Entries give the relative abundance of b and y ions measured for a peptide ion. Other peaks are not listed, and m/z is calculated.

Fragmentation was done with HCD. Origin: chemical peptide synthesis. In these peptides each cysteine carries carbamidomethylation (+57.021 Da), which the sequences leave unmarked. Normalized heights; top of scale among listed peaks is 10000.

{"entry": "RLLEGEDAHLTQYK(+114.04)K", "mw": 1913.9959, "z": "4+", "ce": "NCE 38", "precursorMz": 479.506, "peakList": [[147.113, 2600, "y1+"], [256.663, 200, "b4++"], [270.192, 7100, "b2+"], [383.277, 10000, "b3+"], [389.251, 2200, "y2+"], [511.257, 1700, "b9++"], [512.319, 2800, "b4+"], [516.285, 500, "y7++"], [549.278, 200, "y13+++"], [551.804, 300, "y8++"], [552.314, 1801, "y3+"], [567.799, 600, "b10++"], [569.341, 2600, "b5+"], [609.317, 1300, "y9++"], [618.323, 900, "b11++"], [673.839, 1300, "y10++"], [680.373, 500, "y4+"], [682.352, 400, "b12++"], [698.383, 600, "b6+"], [702.349, 500, "y11++"], [781.420, 1600, "y5+"], [813.410, 3201, "b7+"], [884.447, 2900, "b8+"], [894.504, 1200, "y6+"], [1021.506, 400, "b9+"]]}

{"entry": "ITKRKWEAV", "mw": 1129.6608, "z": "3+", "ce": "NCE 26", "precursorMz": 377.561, "peakList": [[118.086, 1500, "y1+"], [189.123, 500, "y2+"], [215.139, 300, "b2+"], [407.258, 200, "b6++"], [458.772, 1400, "y7++"], [471.780, 900, "b7++"], [507.298, 5601, "b8++"], [509.296, 10000, "y8++"], [788.441, 100, "y6+"]]}

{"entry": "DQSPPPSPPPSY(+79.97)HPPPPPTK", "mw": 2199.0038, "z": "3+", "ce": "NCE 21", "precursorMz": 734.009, "peakList": [[244.093, 5263, "b2+"], [331.125, 5000, "b3+"], [428.178, 790, "b4+"], [709.315, 1316, "b7+"], [733.424, 790, "y7+"], [746.355, 4740, "y13++"], [838.398, 1316, "y15++"], [886.924, 4740, "y16++"], [935.450, 10000, "y17++"], [978.966, 3159, "y18++"]]}

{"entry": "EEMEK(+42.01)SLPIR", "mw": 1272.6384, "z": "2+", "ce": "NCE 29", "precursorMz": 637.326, "peakList": [[175.119, 1400, "y1+"], [259.092, 2600, "b2+"], [288.203, 300, "y2+"], [378.242, 700, "y6++"], [385.256, 10000, "y3+"], [390.133, 500, "b3+"], [442.764, 400, "y7++"], [498.340, 2600, "y4+"], [508.284, 2000, "y8++"], [519.176, 200, "b4+"], [585.372, 9302, "y5+"], [689.281, 200, "b5+"], [755.477, 5601, "y6+"], [776.313, 100, "b6+"], [884.520, 4099, "y7+"], [1015.560, 3401, "y8+"]]}

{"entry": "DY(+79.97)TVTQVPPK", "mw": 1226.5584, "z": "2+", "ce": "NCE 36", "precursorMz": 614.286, "peakList": [[147.113, 1000, "y1+"], [244.166, 3000, "y2+"], [341.218, 10000, "y3+"], [359.064, 1801, "b2+"], [440.287, 500, "y4+"], [460.112, 1400, "b3+"], [559.180, 200, "b4+"], [669.393, 1100, "y6+"], [768.461, 600, "y7+"], [869.509, 500, "y8+"]]}

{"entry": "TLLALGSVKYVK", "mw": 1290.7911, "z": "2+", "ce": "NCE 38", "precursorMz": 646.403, "peakList": [[147.113, 1400, "y1+"], [215.139, 10000, "b2+"], [246.181, 700, "y2+"], [328.223, 3501, "b3+"], [390.734, 100, "y7++"], [399.260, 1300, "b4+"], [409.245, 1600, "y3+"], [447.276, 600, "y8++"], [482.795, 500, "y9++"], [537.340, 1899, "y4+"], [539.337, 200, "y10++"], [636.408, 500, "y5+"], [723.440, 700, "y6+"], [780.461, 4099, "y7+"], [893.545, 2400, "y8+"], [964.583, 3201, "y9+"], [1077.667, 1899, "y10+"]]}

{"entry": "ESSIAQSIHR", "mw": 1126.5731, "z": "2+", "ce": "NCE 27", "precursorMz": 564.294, "peakList": [[175.119, 1632, "y1+"], [217.082, 612, "b2+"], [304.114, 1632, "b3+"], [312.178, 2041, "y2+"], [356.198, 1021, "y6++"], [412.741, 1021, "y7++"], [417.198, 612, "b4+"], [425.262, 816, "y3+"], [456.257, 2856, "y8++"], [488.235, 408, "b5+"], [499.773, 1837, "y9++"], [512.294, 4082, "y4+"], [640.353, 5103, "y5+"], [711.390, 10000, "y6+"], [824.474, 1428, "y7+"], [911.506, 1837, "y8+"], [953.469, 408, "b9+"]]}

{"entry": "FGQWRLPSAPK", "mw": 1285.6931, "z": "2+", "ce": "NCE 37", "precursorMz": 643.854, "peakList": [[147.113, 3101, "y1+"], [205.097, 500, "b2+"], [244.166, 10000, "y2+"], [315.203, 900, "y3+"], [333.156, 800, "b3+"], [338.172, 100, "b5++"], [402.235, 200, "y4+"], [443.240, 200, "b7++"], [486.756, 200, "b8++"], [499.287, 900, "y5+"], [519.235, 200, "b4+"], [541.809, 200, "y9++"], [612.372, 300, "y6+"], [675.336, 1899, "b5+"], [768.473, 400, "y7+"], [788.420, 900, "b6+"], [972.505, 1400, "b8+"], [1043.542, 3301, "b9+"], [1082.611, 200, "y9+"], [1139.632, 500, "y10+"]]}

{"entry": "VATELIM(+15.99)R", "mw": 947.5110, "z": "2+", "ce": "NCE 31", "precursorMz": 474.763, "peakList": [[171.113, 6802, "b2+"], [175.119, 2600, "y1+"], [272.160, 900, "b3+"], [274.665, 200, "y4++"], [322.154, 1300, "y2+"], [389.710, 1000, "y6++"], [401.203, 200, "b4+"], [435.238, 4700, "y3+"], [548.323, 6602, "y4+"], [677.365, 4299, "y5+"], [778.413, 10000, "y6+"], [849.450, 5200, "y7+"]]}

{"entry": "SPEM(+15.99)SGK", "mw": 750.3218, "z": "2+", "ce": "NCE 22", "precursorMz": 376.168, "peakList": [[147.113, 900, "y1+"], [185.092, 1000, "b2+"], [204.134, 200, "y2+"], [291.166, 300, "y3+"], [314.135, 200, "b3+"], [332.652, 10000, "y6++"], [438.202, 600, "y4+"], [461.170, 100, "b4+"], [567.244, 2500, "y5+"], [664.297, 1100, "y6+"]]}

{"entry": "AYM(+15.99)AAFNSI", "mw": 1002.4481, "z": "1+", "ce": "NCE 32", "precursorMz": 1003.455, "peakList": [[219.134, 300, "y2+"], [235.108, 1400, "b2+"], [333.177, 400, "y3+"], [382.143, 10000, "b3+"], [453.180, 7798, "b4+"], [480.245, 400, "y4+"], [524.217, 5601, "b5+"], [671.286, 1500, "b6+"], [769.355, 200, "y7+"], [785.329, 200, "b7+"], [872.361, 300, "b8+"]]}

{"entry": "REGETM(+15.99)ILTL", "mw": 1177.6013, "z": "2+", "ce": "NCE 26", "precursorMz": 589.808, "peakList": [[132.102, 1100, "y1+"], [233.150, 7998, "y2+"], [346.234, 500, "y3+"], [360.653, 1600, "b6++"], [417.195, 3501, "b7++"], [473.737, 1899, "b8++"], [524.261, 8101, "b9++"], [720.298, 5698, "b6+"], [833.382, 9800, "b7+"], [946.466, 10000, "b8+"], [1047.514, 1600, "b9+"]]}

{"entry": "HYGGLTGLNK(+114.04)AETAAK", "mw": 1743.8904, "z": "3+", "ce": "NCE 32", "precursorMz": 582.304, "peakList": [[147.113, 1801, "y1+"], [218.150, 1801, "y2+"], [289.187, 1100, "y3+"], [301.130, 3201, "b2+"], [315.156, 400, "b6++"], [358.151, 200, "b3+"], [390.235, 2400, "y4+"], [415.172, 1000, "b4+"], [416.730, 1300, "y7++"], [473.751, 1300, "y8++"], [519.277, 2700, "y5+"], [528.257, 2400, "b5+"], [530.293, 500, "y9++"], [558.804, 400, "y10++"], [578.299, 900, "b10++"], [590.314, 10000, "y6+"], [609.328, 500, "y11++"], [613.817, 200, "b11++"], [629.304, 1400, "b6+"], [665.870, 700, "y12++"], [686.326, 6201, "b7+"], [722.891, 600, "y14++"], [799.410, 2800, "b8+"], [804.423, 500, "y15++"], [832.452, 2800, "y7+"], [913.453, 1899, "b9+"], [946.495, 3301, "y8+"], [1059.579, 500, "y9+"], [1116.601, 1100, "y10+"], [1217.648, 500, "y11+"]]}